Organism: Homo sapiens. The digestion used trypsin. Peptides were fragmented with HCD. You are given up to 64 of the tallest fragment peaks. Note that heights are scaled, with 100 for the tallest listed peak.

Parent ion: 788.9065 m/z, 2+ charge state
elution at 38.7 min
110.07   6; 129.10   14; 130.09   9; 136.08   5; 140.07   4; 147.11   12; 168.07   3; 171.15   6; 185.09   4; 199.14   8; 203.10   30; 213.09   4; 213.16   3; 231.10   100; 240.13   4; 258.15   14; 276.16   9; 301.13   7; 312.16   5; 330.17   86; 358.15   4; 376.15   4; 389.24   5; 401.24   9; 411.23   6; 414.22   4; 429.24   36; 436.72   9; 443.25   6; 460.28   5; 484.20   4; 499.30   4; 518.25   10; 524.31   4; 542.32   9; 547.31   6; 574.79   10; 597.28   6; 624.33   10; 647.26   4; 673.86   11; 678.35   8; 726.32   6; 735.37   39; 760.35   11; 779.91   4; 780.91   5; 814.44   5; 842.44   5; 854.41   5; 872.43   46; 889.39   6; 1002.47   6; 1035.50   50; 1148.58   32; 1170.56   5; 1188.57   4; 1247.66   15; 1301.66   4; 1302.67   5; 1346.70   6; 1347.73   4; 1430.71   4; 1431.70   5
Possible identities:
#1 TEVVIYHGMSALQ[+0.9840]K | almost certain, 99%
PTMs: deamidation on Q13; Formula: C70H113N17O22S; Theoretical neutral mass: 1575.7967 Da; Intensity explained: 88%; Backbone bonds with an ion: 12 of 13; Protein match: Chromodomain-helicase-DNA-binding protein 1-like (CHD1L, Q86WJ1); Position in protein: 274-287; Order taken from the database: T1-E2
Matched peaks:
110.07,Imm-H
129.10,y1-H2O
130.09,y1-NH3
136.08,Imm-Y
147.11,y1
171.15,int(VV-CO)
199.14,int(VV)
203.10,a2
213.09,b2-H2O
213.16,int(VI)
231.10,b2
258.15,y2-H2O
276.16,y2
301.13,int(YH)
312.16,b3-H2O
330.17,b3
358.15,int(YHG)
389.24,y3
401.24,a4
411.23,b4-H2O
414.22,int(IYH)
429.24,b4
436.72,y8++
443.25,y4-NH3
460.28,y4
518.25,y9++
524.31,b5-H2O
542.32,b5
547.31,y5
574.79,y10++
624.33,y11++
673.86,y12++
678.35,y6
735.37,y7
779.91,prec-H2O++
842.44,b7
872.43,y8
1035.50,y9
1148.58,y10
1170.56,b11-H2O
1188.57,b11
1247.66,y11
1301.66,b12
1430.71,b13
1431.70,b13 iso1